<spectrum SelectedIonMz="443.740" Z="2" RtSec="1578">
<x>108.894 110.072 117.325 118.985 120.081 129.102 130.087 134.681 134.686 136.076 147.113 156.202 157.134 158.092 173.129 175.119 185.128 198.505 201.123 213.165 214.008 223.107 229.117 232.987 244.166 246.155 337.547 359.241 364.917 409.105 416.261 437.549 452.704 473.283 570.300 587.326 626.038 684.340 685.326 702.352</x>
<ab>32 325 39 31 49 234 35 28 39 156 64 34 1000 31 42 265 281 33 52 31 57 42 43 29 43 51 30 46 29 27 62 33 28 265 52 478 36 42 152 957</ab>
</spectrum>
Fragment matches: {"a2": 157.134, "y7": 702.352, "y6": 587.326, "b2": 185.128, "y5": 473.283, "y1": 175.119, "y7-NH3": 685.326, "y4": 416.261, "internal-LD-CO": 201.123, "y6-NH3": 570.300, "y2": 246.155, "y3": 359.241, "internal-LD": 229.117, "y7-H2O": 684.340, "y1-NH3": 158.092}
Candidate: ALDNGGLAR (secure)
Calculated mass: 885.4668 Da
Explained intensity: 71%
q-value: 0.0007
Protein match: Inter-alpha-trypsin inhibitor heavy chain H4 (ITIH4, Q14624)
Location: 430-438
Termini: one end was not made by the enzyme
Order not fixed by the main ion series: A1-L2

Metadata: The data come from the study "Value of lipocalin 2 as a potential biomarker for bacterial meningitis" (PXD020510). Sample source (organism): Homo sapiens. Recorded for this sample: material: cerebrospinal fluid. Peptides were produced with trypsin as the protease. Acquired on Q Exactive HF.